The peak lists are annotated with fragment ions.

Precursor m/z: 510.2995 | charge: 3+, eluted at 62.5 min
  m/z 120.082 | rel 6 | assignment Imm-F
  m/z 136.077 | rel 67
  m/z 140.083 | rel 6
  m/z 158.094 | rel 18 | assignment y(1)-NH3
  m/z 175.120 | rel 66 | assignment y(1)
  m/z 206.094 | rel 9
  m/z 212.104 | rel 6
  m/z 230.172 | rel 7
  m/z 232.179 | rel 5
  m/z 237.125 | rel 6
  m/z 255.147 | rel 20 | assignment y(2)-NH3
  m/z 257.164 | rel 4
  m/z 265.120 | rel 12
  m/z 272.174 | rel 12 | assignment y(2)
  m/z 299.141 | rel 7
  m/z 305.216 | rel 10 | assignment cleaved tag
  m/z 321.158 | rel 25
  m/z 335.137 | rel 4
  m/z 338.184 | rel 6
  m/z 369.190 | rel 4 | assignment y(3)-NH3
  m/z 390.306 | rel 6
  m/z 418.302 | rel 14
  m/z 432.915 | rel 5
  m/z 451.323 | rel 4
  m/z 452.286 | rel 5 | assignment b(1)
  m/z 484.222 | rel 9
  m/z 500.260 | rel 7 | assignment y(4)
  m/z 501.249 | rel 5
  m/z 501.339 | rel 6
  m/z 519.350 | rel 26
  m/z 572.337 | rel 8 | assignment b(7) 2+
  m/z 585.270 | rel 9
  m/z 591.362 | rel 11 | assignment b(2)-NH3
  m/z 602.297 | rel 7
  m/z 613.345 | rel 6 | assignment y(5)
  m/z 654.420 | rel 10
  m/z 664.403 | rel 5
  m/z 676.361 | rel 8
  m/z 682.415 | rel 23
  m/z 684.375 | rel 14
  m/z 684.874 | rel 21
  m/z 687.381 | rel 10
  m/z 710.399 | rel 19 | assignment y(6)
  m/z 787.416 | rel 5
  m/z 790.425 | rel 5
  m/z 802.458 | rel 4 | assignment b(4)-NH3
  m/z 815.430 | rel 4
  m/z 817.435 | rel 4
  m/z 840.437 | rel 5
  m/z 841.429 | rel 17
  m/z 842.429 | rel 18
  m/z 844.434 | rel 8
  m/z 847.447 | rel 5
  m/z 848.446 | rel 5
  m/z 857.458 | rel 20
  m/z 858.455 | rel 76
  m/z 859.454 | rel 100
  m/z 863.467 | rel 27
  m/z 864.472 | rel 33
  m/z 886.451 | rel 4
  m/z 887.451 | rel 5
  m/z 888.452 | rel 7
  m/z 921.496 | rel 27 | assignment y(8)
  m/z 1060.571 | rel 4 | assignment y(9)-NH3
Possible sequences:
- [TMTpro]-FRPNPLNNPR: 0.99
Modifications: a TMTpro tag on the N-terminus
Formula: C62[13C]7H110N20[15N]2O17
Precursor error: +11.2 ppm
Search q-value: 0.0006
From protein: SURP and G-patch domain-containing protein 1 (Sugp1, Q8CH02)
Position in protein: 630-639
Organism: Mus musculus
Neutral mass: 1527.877 Da

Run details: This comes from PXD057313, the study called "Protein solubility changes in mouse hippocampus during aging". The biological source of the sample is Mus musculus. Hippocampal tissue fractions run on short gels, in-gel trypsin digestion, TMT18-plex labelling, pooled, basic pH RP fractionation, nano C18 90 min gradient LC-MS/MS on Orbitrap Exploris 480, data-dependent HCD. Experimental condition: run type: fraction series; material: hippocampus; fraction: 1. Digest: trypsin. The instrument in this experiment was Orbitrap Exploris 480; ions were fragmented by HCD.